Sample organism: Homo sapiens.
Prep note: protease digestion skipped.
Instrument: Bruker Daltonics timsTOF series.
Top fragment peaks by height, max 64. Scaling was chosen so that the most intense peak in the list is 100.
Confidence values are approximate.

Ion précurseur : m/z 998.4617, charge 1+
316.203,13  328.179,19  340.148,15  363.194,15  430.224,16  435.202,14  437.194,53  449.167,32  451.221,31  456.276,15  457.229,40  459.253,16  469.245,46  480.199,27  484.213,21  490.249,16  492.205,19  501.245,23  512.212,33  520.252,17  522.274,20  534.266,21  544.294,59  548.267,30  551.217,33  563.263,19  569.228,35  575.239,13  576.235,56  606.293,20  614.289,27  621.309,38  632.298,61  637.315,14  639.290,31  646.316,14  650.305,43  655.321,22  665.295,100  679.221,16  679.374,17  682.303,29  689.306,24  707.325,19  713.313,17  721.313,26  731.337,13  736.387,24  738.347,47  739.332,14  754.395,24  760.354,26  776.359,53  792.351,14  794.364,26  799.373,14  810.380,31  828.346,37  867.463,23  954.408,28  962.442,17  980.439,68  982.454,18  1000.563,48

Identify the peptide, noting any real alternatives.
STAGLGYGSW [probable, 90%]

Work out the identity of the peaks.
b5 at 430.224; y4 at 512.212; y5-H2O at 551.217; y5 at 569.228; b7-H2O at 632.298; b7 at 650.305; y6 at 682.303; b8-H2O at 689.306; b8 at 707.325; y7-H2O at 721.313; y7 at 739.332; b9-H2O at 776.359; y8-H2O at 792.351; b9 at 794.364; y8 at 810.380; prec-H2O at 980.439
Another precursor seems to contribute: IGYPMPTGY (1+, m/z 998.46): y3 at 340.148; y4 at 437.194; y6 at 665.295; b7 at 760.354; y7 at 828.346